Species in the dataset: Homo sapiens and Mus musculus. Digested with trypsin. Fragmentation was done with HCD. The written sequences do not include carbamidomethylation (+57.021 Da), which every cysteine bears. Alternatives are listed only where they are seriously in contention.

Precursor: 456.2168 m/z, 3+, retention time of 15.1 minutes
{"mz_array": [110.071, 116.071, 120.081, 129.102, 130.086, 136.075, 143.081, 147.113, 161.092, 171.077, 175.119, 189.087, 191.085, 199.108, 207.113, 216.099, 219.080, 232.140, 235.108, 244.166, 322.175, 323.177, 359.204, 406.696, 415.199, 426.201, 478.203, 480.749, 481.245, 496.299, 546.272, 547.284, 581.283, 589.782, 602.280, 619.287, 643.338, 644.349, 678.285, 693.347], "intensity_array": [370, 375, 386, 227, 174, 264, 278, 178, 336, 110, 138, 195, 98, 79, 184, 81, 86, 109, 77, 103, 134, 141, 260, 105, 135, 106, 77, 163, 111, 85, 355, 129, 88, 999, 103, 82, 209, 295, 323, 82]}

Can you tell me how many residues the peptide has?
12 amino acid residues.

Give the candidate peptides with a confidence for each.
STSMQDTVREGR (very strong, 99%)

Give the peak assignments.
161.092  a(2)+
171.077  b(2)-H2O+
175.119  y(1)+
189.087  b(2)+
232.140  y(2)+
359.204  y(6)++
480.749  y(8)++
546.272  y(9)++
589.782  y(10)++

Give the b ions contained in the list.
b2.